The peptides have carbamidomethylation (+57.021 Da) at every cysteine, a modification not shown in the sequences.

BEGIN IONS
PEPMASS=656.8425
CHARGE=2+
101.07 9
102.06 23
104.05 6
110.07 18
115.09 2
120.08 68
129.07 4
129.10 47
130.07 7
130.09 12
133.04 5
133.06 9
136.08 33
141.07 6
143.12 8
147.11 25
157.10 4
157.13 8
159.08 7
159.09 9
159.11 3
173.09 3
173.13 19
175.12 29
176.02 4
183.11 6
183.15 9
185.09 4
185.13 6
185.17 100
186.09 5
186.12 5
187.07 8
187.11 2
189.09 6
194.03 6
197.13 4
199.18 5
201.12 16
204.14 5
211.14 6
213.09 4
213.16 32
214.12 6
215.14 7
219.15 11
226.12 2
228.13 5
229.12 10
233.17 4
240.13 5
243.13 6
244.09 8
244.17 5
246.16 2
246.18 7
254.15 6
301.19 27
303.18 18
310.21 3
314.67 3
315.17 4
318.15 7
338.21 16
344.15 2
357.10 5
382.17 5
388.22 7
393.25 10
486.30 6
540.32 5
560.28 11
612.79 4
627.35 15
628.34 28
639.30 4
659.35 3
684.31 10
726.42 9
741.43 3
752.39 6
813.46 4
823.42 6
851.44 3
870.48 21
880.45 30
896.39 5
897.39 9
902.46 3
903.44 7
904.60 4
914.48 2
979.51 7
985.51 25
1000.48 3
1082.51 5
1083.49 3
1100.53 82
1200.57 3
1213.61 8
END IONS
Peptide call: VLDDGSVSFFVK
Certainty: 99%
Modifications: none
Molecular formula: C61H93N13O19
Theoretical neutral mass: 1311.6711 Da
Backbone bonds with an ion: 11 of 11
Source protein: RNA polymerase-like protein (Tb11.01.6090, Q381Y8)
Protein positions: 78-89
Measured neutral mass: 1311.670 Da
Order taken from the database: none
Annotation: y1 (147.11) | y2 (246.18) | y3 (393.25) | y4 (540.32) | y5 (627.35) | y6 (726.42) | y7 (813.46) | y8 (870.48) | y9 (985.51) | y10 (1100.53) | y11 (1213.61) | b2 (213.16) | y1-H2O (129.10) | y1-NH3 (130.09) | y10-H2O (1082.51) | y10-NH3 (1083.49) | a2 (185.17) | int. LDD (344.15) | Imm-F (120.08)

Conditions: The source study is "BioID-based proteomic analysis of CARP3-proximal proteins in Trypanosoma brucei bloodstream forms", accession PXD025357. Origin (species): Trypanosoma brucei. Conditions of this sample: material: cells; time: bloodstream form. Protease: trypsin. Tandem mass spectra were obtained on Q Exactive. The peak lists were processed by MaxQuant, which moves fragments of known charge to their 1+ m/z.